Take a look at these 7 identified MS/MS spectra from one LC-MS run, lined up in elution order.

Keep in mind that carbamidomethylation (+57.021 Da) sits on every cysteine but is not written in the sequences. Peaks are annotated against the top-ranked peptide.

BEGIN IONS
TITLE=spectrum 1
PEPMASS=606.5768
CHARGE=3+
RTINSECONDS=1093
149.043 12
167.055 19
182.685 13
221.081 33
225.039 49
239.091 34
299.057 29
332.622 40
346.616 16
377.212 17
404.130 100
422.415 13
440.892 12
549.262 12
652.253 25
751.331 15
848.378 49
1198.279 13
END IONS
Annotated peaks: 377.21 is y3; 404.13 is b6(2+); 751.33 is y6; 848.38 is y7
Peptide call: HCCPHDYPVCDTTR (prob. 0.90)
Formula: C73H108N24O25S3

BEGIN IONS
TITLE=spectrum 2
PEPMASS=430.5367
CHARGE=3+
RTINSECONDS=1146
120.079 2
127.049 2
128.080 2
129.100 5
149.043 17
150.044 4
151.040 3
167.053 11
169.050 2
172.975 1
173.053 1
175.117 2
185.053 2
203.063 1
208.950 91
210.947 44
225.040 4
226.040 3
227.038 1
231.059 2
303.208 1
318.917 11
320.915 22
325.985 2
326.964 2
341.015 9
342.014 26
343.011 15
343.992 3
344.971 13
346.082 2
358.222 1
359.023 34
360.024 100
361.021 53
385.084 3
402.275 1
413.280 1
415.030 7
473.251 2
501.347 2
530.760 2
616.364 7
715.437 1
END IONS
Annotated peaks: 175.12 is y1; 303.21 is y2; 358.22 is y6(2+); 402.28 is y3; 473.25 is y8(2+); 501.35 is y4; 530.76 is y9(2+); 616.36 is y5; 715.44 is y6
Peptide call: GGDDDDVDVVKR (prob. 0.90)
Formula: C51H84N16O23

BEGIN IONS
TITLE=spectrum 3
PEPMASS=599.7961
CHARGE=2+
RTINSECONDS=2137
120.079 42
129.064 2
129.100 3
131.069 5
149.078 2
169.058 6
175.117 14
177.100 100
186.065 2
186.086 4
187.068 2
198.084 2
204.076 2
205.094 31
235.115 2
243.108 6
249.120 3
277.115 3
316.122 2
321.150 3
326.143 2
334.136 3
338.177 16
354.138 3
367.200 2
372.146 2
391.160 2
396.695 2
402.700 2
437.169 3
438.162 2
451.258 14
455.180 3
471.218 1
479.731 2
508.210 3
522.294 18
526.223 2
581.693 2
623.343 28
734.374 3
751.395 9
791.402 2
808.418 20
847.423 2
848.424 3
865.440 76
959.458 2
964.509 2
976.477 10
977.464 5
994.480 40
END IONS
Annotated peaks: 120.08 is F immonium; 169.06 is internal EG-H2O; 175.12 is y1; 177.10 is a2; 186.09 is internal GQ; 187.07 is internal EG; 205.09 is b2; 243.11 is internal GGQ; 249.12 is internal FE-CO; 277.12 is internal FE; 316.12 is b3-H2O; 321.15 is y2-NH3; 334.14 is b3; 338.18 is y2; 367.20 is y6-H2O(2+); 372.15 is internal EGGQ; 391.16 is b4; 451.26 is y3; 522.29 is y4; 623.34 is y5; 734.37 is y6-NH3; 751.40 is y6; 791.40 is y7-NH3; 808.42 is y7; 847.42 is y8-H2O; 865.44 is y8; 976.48 is y9-H2O; 977.46 is y9-NH3; 994.48 is y9
Peptide call: GFEGGQTALYR (prob. 0.99)
Formula: C53H79N15O17 | Organism: Arabidopsis thaliana

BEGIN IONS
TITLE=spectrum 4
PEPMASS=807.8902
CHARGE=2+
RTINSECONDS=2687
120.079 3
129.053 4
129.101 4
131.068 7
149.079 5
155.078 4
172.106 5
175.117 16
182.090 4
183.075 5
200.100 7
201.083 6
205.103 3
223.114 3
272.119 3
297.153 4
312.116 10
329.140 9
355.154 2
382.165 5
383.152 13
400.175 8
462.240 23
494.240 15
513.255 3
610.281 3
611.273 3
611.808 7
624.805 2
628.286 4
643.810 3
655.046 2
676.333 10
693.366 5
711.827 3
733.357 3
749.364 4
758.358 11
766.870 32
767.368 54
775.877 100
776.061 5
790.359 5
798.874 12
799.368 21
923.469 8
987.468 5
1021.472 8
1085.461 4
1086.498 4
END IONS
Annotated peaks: 120.08 is F immonium; 172.11 is a2; 175.12 is y1; 182.09 is b2-H2O; 183.08 is b2-NH3; 200.10 is b2; 272.12 is internal AEA; 312.12 is b3-NH3; 329.14 is b3; 382.17 is b4-H2O; 383.15 is b4-NH3; 400.18 is b4; 462.24 is y8-CH4SO(2+); 494.24 is y8(2+); 513.26 is b5; 611.81 is y11-CH4SO(2+); 628.29 is b6; 643.81 is y11(2+); 693.37 is y6; 775.88 is parent-CH4SO(2+); 798.87 is parent-H2O(2+); 799.37 is parent-NH3(2+); 923.47 is y8-CH4SO; 987.47 is y8; 1085.46 is y9-NH3
Peptide call: QAEAIDFM(ox)GASFRR (prob. 0.90)
Formula: C69H107N21O22S

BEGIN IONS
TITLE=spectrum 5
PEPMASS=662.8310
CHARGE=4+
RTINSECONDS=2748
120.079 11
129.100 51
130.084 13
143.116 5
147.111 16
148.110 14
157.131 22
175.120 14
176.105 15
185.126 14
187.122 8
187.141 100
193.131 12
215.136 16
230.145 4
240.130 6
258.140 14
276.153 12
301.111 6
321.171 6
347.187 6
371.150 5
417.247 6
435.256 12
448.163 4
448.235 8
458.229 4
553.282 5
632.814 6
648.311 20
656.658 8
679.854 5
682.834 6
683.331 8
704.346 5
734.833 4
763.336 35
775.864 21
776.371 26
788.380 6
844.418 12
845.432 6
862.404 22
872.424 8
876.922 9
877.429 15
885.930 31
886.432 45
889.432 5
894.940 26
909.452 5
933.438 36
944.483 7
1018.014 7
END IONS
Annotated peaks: 120.08 is F immonium; 129.10 is y1-H2O; 130.08 is y1-NH3; 147.11 is y1; 157.13 is a2; 185.13 is b2; 240.13 is internal GTV-H2O; 258.14 is internal GTV; 301.11 is internal DGQ; 321.17 is y3; 458.23 is y4; 679.85 is y12(2+); 844.42 is y15(2+); 885.93 is y16-H2O(2+); 886.43 is y16-NH3(2+); 894.94 is y16(2+); 944.48 is y17(2+); 1018.01 is y18(2+)
Peptide call: ALEDGQFVTSNQPIRGTVNYHSSK (prob. 0.90)
Formula: C114H178N34O39

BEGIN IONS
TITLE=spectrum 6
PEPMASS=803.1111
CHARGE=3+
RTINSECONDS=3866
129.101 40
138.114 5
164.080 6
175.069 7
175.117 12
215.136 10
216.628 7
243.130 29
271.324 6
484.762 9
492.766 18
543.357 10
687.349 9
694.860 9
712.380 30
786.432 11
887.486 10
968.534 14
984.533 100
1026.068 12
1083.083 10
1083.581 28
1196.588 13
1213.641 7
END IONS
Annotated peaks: 175.12 is y1; 215.14 is a2; 243.13 is b2; 492.77 is y9(2+); 543.36 is y5; 712.38 is b12(2+); 786.43 is y7; 887.49 is y8; 968.53 is y17-H2O(2+); 984.53 is y9; 1026.07 is y18(2+); 1083.08 is y19(2+); 1083.58 is y10; 1196.59 is b10
Peptide call: LENPALRECLKVPTNEGVLVR (prob. 0.90)
Formula: C104H179N31O32S

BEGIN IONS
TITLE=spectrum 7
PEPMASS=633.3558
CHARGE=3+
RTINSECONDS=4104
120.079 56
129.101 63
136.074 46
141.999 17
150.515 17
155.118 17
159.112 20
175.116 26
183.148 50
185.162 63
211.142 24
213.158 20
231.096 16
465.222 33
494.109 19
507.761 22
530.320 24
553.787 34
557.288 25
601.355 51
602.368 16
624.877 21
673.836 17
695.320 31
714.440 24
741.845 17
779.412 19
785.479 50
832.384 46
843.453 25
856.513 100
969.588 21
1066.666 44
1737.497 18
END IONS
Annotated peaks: 175.12 is y1; 183.15 is internal PL-CO; 185.16 is a2; 211.14 is internal PL; 213.16 is b2; 465.22 is b8(2+); 530.32 is y4; 557.29 is b10(2+); 601.36 is y5; 602.37 is y11(2+); 695.32 is b6; 714.44 is y6; 785.48 is y7; 832.38 is b7; 843.45 is y15(2+); 856.51 is y8; 969.59 is y9; 1066.67 is y10
Peptide call: LVEHSEHPLAALALIER (prob. 0.99)
Formula: C85H140N24O25

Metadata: Organism of origin: Arabidopsis thaliana. The enzyme used for digestion was trypsin. Peptides were fragmented with HCD and the spectra were recorded on Orbitrap Exploris 480.